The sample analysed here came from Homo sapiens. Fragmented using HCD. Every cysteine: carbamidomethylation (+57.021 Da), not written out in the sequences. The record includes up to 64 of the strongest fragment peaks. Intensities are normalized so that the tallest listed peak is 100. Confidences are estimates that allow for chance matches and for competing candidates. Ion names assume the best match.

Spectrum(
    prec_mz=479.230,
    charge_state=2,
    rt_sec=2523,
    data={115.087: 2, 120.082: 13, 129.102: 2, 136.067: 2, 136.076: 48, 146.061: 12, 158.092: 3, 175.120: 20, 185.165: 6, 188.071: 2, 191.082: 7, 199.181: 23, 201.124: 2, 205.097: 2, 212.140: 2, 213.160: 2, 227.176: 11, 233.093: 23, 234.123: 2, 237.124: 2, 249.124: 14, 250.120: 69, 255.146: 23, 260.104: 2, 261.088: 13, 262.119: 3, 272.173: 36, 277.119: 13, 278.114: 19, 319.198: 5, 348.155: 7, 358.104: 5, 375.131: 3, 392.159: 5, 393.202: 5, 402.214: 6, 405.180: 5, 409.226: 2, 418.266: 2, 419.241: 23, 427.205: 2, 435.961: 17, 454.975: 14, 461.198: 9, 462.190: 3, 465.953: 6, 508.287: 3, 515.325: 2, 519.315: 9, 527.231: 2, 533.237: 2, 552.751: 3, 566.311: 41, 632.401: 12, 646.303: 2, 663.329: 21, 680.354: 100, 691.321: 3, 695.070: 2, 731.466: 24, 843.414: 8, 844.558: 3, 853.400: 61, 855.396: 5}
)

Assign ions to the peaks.
imm(F) 120.082
imm(Y) 136.076
y1-NH3 158.092
y1 175.120
internal NF-CO 234.123
a2 250.120
y2-NH3 255.146
b2-H2O 260.104
b2-NH3 261.088
internal NF 262.119
y2 272.173
b2 278.114
b3-NH3 375.131
b3 392.159
y3-NH3 402.214
y3 419.241
y4 566.311
y5-NH3 663.329
y5 680.354
y6 843.414

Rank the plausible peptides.
* NYNFFPR (prob. 90%)

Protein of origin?
72 kDa type IV collagenase (MMP2, P08253), residues 109 to 115.